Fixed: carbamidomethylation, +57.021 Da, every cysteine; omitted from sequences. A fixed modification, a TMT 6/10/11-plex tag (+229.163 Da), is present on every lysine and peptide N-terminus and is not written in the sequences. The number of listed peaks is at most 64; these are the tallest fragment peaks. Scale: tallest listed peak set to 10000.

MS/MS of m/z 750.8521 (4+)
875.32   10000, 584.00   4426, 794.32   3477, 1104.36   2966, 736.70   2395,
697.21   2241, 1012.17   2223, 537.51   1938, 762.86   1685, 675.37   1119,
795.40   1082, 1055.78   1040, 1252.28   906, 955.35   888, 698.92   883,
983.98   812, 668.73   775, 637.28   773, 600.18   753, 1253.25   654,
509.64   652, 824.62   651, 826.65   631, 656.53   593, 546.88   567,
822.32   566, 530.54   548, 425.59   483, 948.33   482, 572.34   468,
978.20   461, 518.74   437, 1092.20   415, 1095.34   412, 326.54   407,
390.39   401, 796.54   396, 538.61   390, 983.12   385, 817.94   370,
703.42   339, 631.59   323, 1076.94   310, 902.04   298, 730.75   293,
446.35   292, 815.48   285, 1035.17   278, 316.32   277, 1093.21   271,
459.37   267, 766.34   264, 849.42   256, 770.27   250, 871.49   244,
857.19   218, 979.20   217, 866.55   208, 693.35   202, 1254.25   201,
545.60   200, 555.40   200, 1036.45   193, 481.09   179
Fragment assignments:
693.35	y4
849.42	y5
697.21	y10^2
762.86	y11^2
826.65	y12^2
875.32	y13^2
584.00	y13^3
955.35	y14^2
1012.17	y16^2
1055.78	y17^2
1104.36	y18^2
736.70	y18^3
794.32	b4
1252.28	b9
902.04	b14^2
795.40	b4 isotope
1253.25	b9 isotope
Likeliest peptide: CFPCPSGGCPQMGHYADRYPGK
Chance of being right: 0.99
Elemental formula: C124[13C]8H196N34[15N]2O36S4 | Theoretical neutral mass: 2999.3705 Da | Backbone bonds with an ion: 11 of 21 | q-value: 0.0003

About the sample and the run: Sampled organism(s): Homo sapiens. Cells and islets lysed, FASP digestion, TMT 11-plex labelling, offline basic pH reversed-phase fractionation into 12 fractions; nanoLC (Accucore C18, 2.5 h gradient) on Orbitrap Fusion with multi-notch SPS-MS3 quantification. The sample: run type: fraction series; material: hiPSC-derived pancreatic endocrine cells and adult pancreatic islets (mixed in TMT pool); extract: basic pH reversed-phase peptide fraction. For digestion, trypsin was used. Instrument: Orbitrap Fusion; fragmentation: CID. Low-resolution MS/MS; allow 0.5 m/z on fragment masses.